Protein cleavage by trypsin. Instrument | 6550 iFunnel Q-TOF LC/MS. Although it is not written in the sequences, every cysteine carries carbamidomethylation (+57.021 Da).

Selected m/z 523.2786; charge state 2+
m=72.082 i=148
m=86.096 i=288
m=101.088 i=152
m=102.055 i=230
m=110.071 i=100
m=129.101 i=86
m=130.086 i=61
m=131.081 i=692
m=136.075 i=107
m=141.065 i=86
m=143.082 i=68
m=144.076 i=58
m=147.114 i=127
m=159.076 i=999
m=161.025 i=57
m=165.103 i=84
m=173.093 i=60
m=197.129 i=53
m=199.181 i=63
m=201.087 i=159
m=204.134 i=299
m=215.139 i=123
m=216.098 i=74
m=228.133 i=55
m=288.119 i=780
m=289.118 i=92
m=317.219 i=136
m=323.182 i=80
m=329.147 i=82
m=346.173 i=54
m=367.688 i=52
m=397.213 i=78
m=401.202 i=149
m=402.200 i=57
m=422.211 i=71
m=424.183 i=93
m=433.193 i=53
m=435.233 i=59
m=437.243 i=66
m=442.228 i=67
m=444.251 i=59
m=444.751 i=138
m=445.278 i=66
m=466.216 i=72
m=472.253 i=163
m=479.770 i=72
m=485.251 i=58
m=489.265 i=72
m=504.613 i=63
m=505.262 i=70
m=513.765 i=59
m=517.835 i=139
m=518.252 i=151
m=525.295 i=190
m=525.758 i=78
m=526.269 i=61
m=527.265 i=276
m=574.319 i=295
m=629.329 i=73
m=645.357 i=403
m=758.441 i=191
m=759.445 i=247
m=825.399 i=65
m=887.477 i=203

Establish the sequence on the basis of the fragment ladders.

The neutral mass calculated from the precursor m/z 523.2786 and charge 2+ is 1044.543 Da.

y series from the C-terminal end, starting value H2O + H+ (19.018):
y1 147.114: +128.096 = K
y2 204.134: +57.020 = G
y3 317.219: +113.085 = L/I
y4 445.278: +128.059 = Q
y5 574.319: +129.041 = E
y6 645.357: +71.038 = A
y7 758.441: +113.084 = L/I
y8 887.477: +129.036 = E
Subtracting the last y ion from MH+: 158.07 = a gap, perhaps A + S, or G + T

The b-ion series, read from the N-terminus, with a start of 1.007 (one proton):
b2 159.076: +158.069 = a gap, perhaps A + S, or G + T
b3 288.119: +129.043 = E
b4 401.202: +113.083 = L/I

From these steps alone: [158.069]ELAEQLGK. Read L as L or I.

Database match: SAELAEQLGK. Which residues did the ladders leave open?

Gap 158.069 -> SA (158.069)
Peptide mass: 1044.545 Da (calculated).

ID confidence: 0.99
Annotation:
159.08	b2
288.12	b3
131.08	a2
645.36	y6
204.13	y2
574.32	y5
86.10	immonium L/I
102.06	immonium E
887.48	y8
758.44	y7
201.09	int. AE
401.20	b4
317.22	y3
147.11	y1
141.07	b2-H2O
129.10	y1-H2O
329.15	int. AEQ
323.18	y6++
479.77	y9++
442.23	int. LAEQ
445.28	y4
825.40	b8-NH3
130.09	y1-NH3
173.09	int. AE-CO
435.23	y8-H2O++
444.25	y8++